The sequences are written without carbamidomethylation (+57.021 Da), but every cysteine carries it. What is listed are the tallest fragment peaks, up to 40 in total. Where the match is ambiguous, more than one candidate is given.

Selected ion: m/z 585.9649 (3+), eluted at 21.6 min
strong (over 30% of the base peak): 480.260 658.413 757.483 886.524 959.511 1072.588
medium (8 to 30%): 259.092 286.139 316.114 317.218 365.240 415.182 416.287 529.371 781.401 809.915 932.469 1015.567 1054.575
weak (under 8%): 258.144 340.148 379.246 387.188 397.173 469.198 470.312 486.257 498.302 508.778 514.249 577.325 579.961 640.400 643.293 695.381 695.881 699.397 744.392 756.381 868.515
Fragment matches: y6²⁺ = 365.240, prec-H2O³⁺ = 579.961, y12²⁺ = 695.381, y12²⁺ iso1 = 695.881, y13-NH3²⁺ = 744.392, y14²⁺ = 781.401, y15²⁺ = 809.915
Proposed peptides: {"HGGDTLMAEDTLALRR": "90%"}
Formula: C72H122N24O25S | Monoisotopic mass: 1754.8734 Da | Precursor error: -0.3 ppm | Share of listed intensity explained: 10% | Backbone bonds with an ion: 4 of 15 | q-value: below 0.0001 | Source protein: Phosphoribosylformylglycinamidine synthase (purL, Q1D9V4) | Protein's organism: Myxococcus xanthus
Likely also present: VGEEVEIVGIK, 2+, precursor 586.33. Ions: b3 = 286.139, y3 = 317.218, b4 = 415.182, y4 = 416.287, b5 = 514.249, y5 = 529.371, b6 = 643.293, y6 = 658.413, b7 = 756.381, y7 = 757.483, y8 = 886.524, y9 = 1015.567, y10 = 1072.588

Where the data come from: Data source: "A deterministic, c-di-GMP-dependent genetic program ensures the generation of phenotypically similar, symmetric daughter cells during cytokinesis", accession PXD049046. Species: Myxococcus xanthus. Conditions of this sample: material: cells; treatment: biotin 100 µM and cephalexin 35 µg/ml; time: 4 h; medium: 1% CTT liquid medium; extract: streptavidin enrichment of biotinylated proteins, on-bead tryptic digest. Proteolysis was carried out with trypsin. Fragment spectra were generated by HCD and measured on Orbitrap Exploris 480.